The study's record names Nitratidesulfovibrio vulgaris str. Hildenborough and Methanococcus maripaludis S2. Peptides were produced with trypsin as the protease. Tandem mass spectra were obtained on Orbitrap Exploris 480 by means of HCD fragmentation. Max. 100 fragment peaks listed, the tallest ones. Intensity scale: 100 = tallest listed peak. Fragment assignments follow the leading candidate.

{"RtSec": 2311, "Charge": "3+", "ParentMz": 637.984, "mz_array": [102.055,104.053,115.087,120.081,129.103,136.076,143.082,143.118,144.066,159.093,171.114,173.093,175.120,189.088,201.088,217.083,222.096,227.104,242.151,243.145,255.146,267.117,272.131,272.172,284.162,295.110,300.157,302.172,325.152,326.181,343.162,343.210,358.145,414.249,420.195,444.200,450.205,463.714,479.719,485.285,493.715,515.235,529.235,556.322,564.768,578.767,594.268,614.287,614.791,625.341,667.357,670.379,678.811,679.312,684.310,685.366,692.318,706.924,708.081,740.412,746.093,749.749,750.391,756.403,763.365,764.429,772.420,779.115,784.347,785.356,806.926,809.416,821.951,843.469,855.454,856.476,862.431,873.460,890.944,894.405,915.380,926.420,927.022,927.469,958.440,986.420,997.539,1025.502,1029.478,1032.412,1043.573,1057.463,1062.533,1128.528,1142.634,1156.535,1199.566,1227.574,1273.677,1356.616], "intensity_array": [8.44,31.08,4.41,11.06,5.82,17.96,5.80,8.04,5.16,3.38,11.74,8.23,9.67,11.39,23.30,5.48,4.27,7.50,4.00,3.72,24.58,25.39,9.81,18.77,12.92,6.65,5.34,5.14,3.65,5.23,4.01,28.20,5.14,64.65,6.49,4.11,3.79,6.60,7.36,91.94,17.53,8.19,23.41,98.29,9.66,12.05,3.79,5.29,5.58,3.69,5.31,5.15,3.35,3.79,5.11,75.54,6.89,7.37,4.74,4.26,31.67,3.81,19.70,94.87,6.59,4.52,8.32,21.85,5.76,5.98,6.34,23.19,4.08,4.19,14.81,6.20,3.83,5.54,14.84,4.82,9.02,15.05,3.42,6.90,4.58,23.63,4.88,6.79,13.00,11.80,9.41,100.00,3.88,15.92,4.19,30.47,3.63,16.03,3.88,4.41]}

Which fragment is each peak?
175.120 (y1 +R), 272.172 (y2 +P), 343.210 (y3 +A), 414.249 (y4 +A), 485.285 (y5 +A), 243.145 (y5(2+)), 556.322 (y6 +A), 685.366 (y7 +E), 756.403 (y8 +A), 997.539 (y11 +AAV), 809.416 (y16(2+)), 890.944 (y17(2+) +Y), 295.110 (b2 +MY), 784.347 (b6), 915.380 (b7 +M), 986.420 (b8 +A), 493.715 (b8(2+)), 1057.463 (b9 +A), 529.235 (b9(2+)), 1156.535 (b10 +V), 578.767 (b10(2+)), 1227.574 (b11 +A), 614.287 (b11(2+)), 1356.616 (b12 +E), 678.811 (b12(2+)), 785.356 (b15(2+) +AAA), 255.146 (y2-17), 326.181 (y3-17), 667.357 (y7-18), 267.117 (a2), 1199.566 (a11), 115.087 (internal AA-28), 143.082 (internal AA), 143.118 (internal AV-28), 171.114 (internal AV), 173.093 (internal AE-28), 201.088 (internal AE), 242.151 (internal AAV), 300.157 (internal VAE), 343.162 (internal AEAA), 102.055 (imm. E), 104.053 (imm. M), 120.081 (imm. F), 136.076 (imm. Y), 614.791 (b11(2+)+i), 679.312 (b12(2+)+i)

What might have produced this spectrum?
MYADRFMAAVAEAAAAPR (prob. 99%)
Probable co-eluting peptide: STILPEMVGLTFAVHNGK, 3+, precursor 638.68. Ions: 189.088 (b2), 302.172 (b3), 625.341 (y6), 873.460 (y8), 1043.573 (y10), 1142.634 (y11), 1273.677 (y12)